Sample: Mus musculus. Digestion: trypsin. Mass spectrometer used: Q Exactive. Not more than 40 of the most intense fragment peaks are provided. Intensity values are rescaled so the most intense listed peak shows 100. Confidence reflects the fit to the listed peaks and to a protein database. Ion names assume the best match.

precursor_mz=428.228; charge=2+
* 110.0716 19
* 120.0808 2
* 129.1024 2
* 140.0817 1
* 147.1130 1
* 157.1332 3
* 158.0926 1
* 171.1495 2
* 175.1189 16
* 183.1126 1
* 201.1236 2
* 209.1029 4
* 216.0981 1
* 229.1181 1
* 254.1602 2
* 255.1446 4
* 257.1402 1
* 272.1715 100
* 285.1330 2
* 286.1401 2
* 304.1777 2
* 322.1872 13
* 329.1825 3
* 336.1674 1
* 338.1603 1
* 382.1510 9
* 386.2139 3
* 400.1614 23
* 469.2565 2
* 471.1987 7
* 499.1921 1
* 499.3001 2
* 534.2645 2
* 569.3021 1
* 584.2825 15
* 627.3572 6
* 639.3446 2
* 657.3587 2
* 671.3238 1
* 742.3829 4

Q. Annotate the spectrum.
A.
- y1, 175.12
- y2, 272.17
- y4, 534.26
- y5, 671.32
- y5++, 336.17
- b3, 322.19
- b4, 469.26
- b5, 584.28
- y1-NH3, 158.09
- y2-H2O, 254.16
- y2-NH3, 255.14
- b3-H2O, 304.18
- a2, 157.13
- int. AH, 209.10
- int. HF-CO, 257.14
- int. HF, 285.13
- int. HFD, 400.16
- int. AHFD, 471.20
- imm H, 110.07
- imm F, 120.08

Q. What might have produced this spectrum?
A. LAHFDPR
Chance of being right: 0.99
Next best: nothing close

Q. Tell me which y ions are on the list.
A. y1, y2, y4 and y5.

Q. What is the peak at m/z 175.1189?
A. The ion y1 accounts for m/z 175.1189: the last residue (R), charge 1+.

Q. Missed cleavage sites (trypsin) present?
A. No site was missed.